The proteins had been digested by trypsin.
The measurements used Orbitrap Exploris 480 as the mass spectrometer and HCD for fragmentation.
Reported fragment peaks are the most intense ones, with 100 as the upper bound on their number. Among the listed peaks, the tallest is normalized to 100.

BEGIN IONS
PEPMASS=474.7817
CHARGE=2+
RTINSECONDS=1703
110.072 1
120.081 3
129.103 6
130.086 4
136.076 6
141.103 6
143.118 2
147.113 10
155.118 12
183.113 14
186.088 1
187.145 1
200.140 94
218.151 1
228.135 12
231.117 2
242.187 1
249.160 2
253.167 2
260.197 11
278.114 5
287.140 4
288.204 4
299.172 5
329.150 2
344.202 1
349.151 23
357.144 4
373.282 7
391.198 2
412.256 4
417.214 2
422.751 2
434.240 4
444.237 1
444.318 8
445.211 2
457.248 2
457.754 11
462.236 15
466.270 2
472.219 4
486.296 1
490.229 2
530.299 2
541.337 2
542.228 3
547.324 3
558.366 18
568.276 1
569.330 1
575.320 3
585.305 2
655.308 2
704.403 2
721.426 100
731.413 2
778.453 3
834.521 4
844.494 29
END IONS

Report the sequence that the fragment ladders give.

For precursor m/z 474.7817 and charge 2+: neutral mass 947.549 Da.

The y series is read from the C-terminus and starts from water plus a proton (19.018):
y1 147.113: +128.095 = K
y2 260.197: +113.084 = L/I
y3 373.282: +113.085 = L/I
y4 444.318: +71.036 = A
y5 558.366: +114.048 = N
y6 721.426: +163.060 = Y
From the final y ion to the full peptide (MH+): 227.13 = perhaps A + R, or L/I + N, or Q + V (order unknown)

The b-ion series, read from the N-terminus, with a start of 1.007 (one proton):
b2 228.135: +227.128 = perhaps A + R, or L/I + N, or Q + V (order unknown)
b3 391.198: +163.063 = Y

So far the sequence reads <227.128>YNALLK, with masses in place of the unread parts. Read L as L or I.

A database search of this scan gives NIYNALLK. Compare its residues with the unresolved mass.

NI weighs 227.127, for the gap of 227.128.
The whole peptide comes to 947.544 Da, against 947.549 measured.

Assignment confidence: confident
Annotation: 147.113 y1 | 260.197 y2 | 373.282 y3 | 444.318 y4 | 558.366 y5 | 721.426 y6 | 228.135 b2 | 391.198 b3 | 129.103 y1-H2O | 130.086 y1-NH3 | 242.187 y2-H2O | 541.337 y5-NH3 | 704.403 y6-NH3 | 200.140 a2 | 466.270 parent-NH3^2+ | 186.088 internal NA | 278.114 internal YN | 299.172 internal NAL | 349.151 internal YNA | 412.256 internal NALL | 462.236 internal IYNA | 136.076 Imm-Y